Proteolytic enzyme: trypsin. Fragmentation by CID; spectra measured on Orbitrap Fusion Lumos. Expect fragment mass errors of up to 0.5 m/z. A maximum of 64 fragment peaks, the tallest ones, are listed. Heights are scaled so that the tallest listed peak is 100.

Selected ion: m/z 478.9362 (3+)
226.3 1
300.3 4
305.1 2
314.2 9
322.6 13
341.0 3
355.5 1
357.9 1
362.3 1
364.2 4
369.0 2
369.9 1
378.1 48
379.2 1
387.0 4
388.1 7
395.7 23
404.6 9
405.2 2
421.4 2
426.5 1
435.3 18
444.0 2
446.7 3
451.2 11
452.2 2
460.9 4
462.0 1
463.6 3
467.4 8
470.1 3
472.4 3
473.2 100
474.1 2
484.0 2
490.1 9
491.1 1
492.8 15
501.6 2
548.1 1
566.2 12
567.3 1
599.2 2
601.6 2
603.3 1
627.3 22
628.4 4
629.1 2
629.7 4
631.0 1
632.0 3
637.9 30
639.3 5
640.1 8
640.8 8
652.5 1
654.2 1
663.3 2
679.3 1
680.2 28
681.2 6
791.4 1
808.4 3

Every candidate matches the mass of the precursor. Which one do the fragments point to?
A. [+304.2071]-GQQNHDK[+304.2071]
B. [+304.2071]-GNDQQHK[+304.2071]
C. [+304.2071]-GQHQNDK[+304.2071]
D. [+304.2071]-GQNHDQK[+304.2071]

Option C. Ion matches (b and y): 8 for A, 4 for B, 15 for C and 6 for D.

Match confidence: 0.99
Fragment ions: 314.2 b3++, 378.1 b4++, 395.7 y4-H2O++, 404.6 y4++, 435.3 b5++, 451.2 y1, 452.2 y1 13C, 490.1 b2, 491.1 b2 13C, 492.8 b6++, 566.2 y2, 567.3 y2 13C, 599.2 a3, 627.3 b3, 628.4 b3 13C, 680.2 y3, 681.2 y3 13C, 808.4 y4